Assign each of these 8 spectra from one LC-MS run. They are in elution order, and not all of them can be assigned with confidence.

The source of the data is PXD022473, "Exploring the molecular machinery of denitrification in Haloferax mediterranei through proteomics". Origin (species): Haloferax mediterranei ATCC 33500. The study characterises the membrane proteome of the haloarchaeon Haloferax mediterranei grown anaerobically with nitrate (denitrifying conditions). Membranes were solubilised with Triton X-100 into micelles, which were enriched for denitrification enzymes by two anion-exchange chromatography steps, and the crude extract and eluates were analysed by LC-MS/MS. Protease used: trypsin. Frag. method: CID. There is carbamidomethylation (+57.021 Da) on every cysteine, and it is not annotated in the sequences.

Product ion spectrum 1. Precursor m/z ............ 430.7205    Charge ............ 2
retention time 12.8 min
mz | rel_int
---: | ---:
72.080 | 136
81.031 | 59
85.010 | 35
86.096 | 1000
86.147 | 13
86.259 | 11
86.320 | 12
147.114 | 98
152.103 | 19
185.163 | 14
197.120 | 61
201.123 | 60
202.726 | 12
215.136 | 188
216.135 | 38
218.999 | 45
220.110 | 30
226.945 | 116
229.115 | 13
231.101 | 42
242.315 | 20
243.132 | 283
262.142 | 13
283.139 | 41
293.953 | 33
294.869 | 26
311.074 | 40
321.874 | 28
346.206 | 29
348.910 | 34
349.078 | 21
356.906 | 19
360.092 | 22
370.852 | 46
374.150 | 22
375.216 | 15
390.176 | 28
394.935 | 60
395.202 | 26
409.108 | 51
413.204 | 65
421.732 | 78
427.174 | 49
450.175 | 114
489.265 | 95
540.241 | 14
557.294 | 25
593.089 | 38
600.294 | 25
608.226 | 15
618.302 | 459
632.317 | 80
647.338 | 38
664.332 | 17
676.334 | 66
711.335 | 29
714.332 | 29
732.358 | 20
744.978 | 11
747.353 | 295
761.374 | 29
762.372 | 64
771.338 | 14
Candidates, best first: {"LEENVEK": 0.70}
Measured neutral mass: 859.426 Da
Annotation:
ion	m/z
y1	147.114
y4	489.265
y5	618.302
y6	747.353
b2	243.132
b6	714.332
y5-H2O	600.294
a2	215.136
imm. V	72.080
imm. L/I	86.096

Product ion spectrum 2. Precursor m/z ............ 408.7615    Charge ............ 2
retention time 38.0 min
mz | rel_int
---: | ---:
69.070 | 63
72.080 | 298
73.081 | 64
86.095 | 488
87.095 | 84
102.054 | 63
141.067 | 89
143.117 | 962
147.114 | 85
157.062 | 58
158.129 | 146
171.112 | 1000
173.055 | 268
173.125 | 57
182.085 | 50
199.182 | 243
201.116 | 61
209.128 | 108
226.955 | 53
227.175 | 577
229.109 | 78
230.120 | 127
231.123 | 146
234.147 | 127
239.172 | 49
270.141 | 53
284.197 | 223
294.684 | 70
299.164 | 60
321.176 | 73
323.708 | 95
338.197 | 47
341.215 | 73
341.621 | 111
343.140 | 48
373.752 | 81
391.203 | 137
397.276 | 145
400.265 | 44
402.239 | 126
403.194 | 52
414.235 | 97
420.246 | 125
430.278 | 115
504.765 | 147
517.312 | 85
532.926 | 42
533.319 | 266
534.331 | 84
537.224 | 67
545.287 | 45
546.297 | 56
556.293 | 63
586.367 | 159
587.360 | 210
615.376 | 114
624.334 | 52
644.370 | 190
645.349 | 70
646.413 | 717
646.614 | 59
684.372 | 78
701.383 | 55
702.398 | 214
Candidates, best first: {"AVLLVSSK": 0.99}
Chemical formula: C37H69N9O11 | Source protein: ABC transporter ATP-binding protein (rbsA, I3R4M4) | Measured neutral mass: 815.508 Da
Annotation:
ion	m/z
y1	147.114
y2	234.147
y3	321.176
y4	420.246
y5	533.319
y6	646.413
y6^2	323.708
b2	171.112
b3	284.197
b4	397.276
y4-H2O	402.239
a2	143.117
int LL-CO	199.182
int LL	227.175
imm. V	72.080
imm. L/I	86.095

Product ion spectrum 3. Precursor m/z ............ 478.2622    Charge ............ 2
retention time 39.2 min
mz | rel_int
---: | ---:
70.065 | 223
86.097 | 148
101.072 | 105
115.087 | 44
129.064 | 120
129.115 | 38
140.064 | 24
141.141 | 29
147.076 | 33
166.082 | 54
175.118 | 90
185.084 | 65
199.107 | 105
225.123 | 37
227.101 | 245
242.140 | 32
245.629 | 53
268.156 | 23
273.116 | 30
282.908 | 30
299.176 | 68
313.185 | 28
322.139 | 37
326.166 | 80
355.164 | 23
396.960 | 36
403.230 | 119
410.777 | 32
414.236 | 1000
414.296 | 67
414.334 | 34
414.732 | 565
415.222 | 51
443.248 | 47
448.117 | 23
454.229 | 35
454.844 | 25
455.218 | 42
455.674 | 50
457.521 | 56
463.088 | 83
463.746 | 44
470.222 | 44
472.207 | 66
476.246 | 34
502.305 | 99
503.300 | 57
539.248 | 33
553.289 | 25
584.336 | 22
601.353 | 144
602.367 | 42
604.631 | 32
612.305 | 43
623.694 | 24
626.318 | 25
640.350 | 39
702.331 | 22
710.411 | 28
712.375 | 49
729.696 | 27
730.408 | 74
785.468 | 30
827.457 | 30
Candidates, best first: {"GAPEVVLDR": 0.99}
Chemical formula: C41H70N12O14 | Measured neutral mass: 954.510 Da
Annotation:
ion	m/z
y1	175.118
y3	403.230
y4	502.305
y6	730.408
y7	827.457
y7^2	414.236
b2	129.064
b4	355.164
b5	454.229
b6	553.289
y2-NH3	273.116
y5-NH3	584.336
a2	101.072
int PE-CO	199.107
int PE	227.101
imm. P	70.065
imm. L/I	86.097
imm. R	129.115

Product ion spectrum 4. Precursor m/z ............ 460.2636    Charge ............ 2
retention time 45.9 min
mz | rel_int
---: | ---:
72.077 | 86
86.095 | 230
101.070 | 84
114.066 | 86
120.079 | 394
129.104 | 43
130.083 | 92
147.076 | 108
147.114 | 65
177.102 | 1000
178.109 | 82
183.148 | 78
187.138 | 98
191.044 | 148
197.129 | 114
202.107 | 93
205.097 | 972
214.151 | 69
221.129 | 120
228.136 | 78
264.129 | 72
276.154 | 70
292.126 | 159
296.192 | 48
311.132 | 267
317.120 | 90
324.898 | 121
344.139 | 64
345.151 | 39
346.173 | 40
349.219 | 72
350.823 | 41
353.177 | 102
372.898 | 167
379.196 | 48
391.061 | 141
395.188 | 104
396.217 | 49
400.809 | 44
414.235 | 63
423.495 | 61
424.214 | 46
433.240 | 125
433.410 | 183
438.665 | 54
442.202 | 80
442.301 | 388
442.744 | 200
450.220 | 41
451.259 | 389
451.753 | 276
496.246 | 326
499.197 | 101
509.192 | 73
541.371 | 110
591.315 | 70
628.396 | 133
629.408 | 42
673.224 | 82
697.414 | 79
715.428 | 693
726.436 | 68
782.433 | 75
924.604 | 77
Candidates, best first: {"GFSSVPVVK": 0.99}
Chemical formula: C43H70N10O12 | Source protein: CBS domain-containing protein (HFX_0056, I3R0N9) | Measured neutral mass: 918.513 Da
Annotation:
ion	m/z
y1	147.114
y4	442.301
y5	541.371
y6	628.396
y7	715.428
b2	205.097
b3	292.126
y7-H2O	697.414
y7-H2O^2	349.219
a2	177.102
a3	264.129
precursor-H2O^2	451.259
precursor-NH3^2	451.753
int VP	197.129
imm. F	120.079

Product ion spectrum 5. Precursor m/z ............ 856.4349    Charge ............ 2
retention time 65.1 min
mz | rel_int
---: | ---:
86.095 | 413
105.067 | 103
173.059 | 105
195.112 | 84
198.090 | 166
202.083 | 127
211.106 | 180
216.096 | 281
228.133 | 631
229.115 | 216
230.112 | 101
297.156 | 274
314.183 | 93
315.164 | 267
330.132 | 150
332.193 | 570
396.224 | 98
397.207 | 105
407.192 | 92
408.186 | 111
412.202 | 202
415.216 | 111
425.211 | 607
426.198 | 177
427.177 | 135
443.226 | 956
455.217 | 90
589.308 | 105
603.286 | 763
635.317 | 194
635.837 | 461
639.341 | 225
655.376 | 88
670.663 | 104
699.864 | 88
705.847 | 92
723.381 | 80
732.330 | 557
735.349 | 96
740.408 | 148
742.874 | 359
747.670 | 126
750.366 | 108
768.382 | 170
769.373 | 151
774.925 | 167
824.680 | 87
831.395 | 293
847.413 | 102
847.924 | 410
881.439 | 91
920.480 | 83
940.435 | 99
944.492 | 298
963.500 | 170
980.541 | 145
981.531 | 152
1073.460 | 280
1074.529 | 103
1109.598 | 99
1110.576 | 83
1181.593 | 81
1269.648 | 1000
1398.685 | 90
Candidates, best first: {"INSQPVELVEPEMAR": 0.99}
Chemical formula: C73H122N20O25S | Source protein: Small ribosomal subunit protein uS9 (rps9P, I3R8A3) | Measured neutral mass: 1710.855 Da
Annotation:
ion	m/z
y5	603.286
y6	732.330
y7	831.395
y8	944.492
y11	1269.648
y11^2	635.317
y13^2	742.874
b2	228.133
b3	315.164
b4	443.226
b6	639.341
b7	768.382
b9	980.541
b10	1109.598
y7-H2O^2	407.192
b2-NH3	211.106
b3-H2O	297.156
b4-H2O	425.211
b4-NH3	426.198
b7-H2O	750.366
b9-NH3	963.500
precursor-H2O^2	847.413
precursor-NH3^2	847.924
int NS	202.083
int SQ	216.096
int VE	229.115
imm. L/I	86.095

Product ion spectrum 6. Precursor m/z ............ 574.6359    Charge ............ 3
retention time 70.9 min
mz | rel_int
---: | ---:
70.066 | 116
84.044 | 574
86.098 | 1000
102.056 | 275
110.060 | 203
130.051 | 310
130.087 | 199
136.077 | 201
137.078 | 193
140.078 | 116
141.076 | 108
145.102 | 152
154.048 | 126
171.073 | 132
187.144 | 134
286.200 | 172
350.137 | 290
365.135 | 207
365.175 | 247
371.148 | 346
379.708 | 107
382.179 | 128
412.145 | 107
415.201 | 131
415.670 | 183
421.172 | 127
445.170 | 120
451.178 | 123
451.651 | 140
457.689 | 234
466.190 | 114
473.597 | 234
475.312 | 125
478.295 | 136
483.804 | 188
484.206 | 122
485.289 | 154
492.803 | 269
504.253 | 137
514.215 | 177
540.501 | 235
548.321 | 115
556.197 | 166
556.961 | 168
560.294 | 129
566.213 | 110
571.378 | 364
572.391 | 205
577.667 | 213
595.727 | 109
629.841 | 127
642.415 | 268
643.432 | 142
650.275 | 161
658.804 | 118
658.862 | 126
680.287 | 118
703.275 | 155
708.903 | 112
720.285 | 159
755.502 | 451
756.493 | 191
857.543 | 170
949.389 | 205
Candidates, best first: {"ESATGYEQTLAPTLLK": 0.90}
Chemical formula: C76H124N18O27 | Source protein: Alpha/beta hydrolase (hydD, I3R523) | Measured neutral mass: 1720.886 Da
Annotation:
ion	m/z
y3^2	187.144
y5	571.378
y5^2	286.200
y6	642.415
y7	755.502
y9^2	492.803
y1-NH3	130.087
y9-H2O^2	483.804
y10-H2O^2	548.321
y12-NH3^2	658.862
y13-H2O^2	708.903
b7-H2O	720.285
b9-H2O	949.389
a1	102.056
int YEQ	421.172
int TGYE	451.178
imm. P	70.066
imm. E-H2O	84.044
imm. L/I	86.098
imm. Y	136.077

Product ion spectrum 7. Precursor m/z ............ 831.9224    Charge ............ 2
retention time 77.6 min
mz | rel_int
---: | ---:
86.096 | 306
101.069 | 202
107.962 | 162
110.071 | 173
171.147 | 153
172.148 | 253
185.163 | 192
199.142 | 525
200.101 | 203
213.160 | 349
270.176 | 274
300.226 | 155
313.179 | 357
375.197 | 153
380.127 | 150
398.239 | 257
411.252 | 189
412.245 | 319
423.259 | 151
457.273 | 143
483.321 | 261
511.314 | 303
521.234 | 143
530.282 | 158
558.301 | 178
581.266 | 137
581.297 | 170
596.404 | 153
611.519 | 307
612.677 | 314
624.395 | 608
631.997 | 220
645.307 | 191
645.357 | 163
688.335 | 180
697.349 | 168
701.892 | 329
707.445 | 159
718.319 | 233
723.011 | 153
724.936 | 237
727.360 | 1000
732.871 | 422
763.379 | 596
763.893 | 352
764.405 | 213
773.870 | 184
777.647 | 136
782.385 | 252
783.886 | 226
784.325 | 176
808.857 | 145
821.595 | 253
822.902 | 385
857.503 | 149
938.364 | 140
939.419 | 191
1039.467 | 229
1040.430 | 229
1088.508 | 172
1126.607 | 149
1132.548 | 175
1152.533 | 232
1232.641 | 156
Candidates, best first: {"VVAQLLTMM[+15.9949]DGLEAR": 0.50, "VVAQLLTM[+15.9949]MDGLEAR": 0.40}
Same sequence; the site is what is uncertain.
Source protein: AAA family ATPase (aaa, I3R764) | Measured neutral mass: 1661.830 Da
Annotation (best match):
ion	m/z
y3	375.197
y9	1039.467
y10	1152.533
y12^2	697.349
y13^2	732.871
y14^2	782.385
b2	199.142
b3	270.176
b4	398.239
b5	511.314
y12-H2O^2	688.335
y14-NH3^2	773.870
b7-H2O	707.445
a2	171.147
int TMM[+15.9949]	380.127
imm. L/I	86.096
imm. Q	101.069

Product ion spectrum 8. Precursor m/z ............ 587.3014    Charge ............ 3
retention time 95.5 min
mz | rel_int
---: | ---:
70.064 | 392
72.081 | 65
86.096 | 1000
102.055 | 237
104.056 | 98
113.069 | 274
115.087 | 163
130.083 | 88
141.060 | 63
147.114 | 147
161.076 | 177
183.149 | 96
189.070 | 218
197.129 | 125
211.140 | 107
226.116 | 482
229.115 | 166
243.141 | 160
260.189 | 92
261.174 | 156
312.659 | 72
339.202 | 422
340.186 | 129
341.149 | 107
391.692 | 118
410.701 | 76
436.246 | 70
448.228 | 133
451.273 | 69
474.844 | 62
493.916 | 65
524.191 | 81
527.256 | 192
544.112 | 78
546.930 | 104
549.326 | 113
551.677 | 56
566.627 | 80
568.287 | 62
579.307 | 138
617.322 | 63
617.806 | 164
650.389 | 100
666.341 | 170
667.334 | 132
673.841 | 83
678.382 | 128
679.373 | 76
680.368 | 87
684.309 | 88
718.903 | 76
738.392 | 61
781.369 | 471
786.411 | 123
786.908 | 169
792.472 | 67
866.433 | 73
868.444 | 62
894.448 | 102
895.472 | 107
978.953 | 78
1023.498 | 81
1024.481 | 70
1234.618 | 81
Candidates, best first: {"GMPQIPIEIDSDGFIK": 0.99}
Chemical formula: C79H126N18O25S | Source protein: Cytochrome B (petA, I3R7V4) | Measured neutral mass: 1758.882 Da
Annotation:
ion	m/z
y1	147.114
y5	579.307
y6	666.341
y7	781.369
y8	894.448
y9	1023.498
y11^2	617.322
y14^2	786.411
b2	189.070
b5	527.256
b8	866.433
y1-NH3	130.083
a2	161.076
int PQI	339.202
int PIE	340.186
int PQIPIE	678.382
imm. P	70.064
imm. L/I	86.096
imm. E	102.055
imm. M	104.056
y14^2 13C	786.908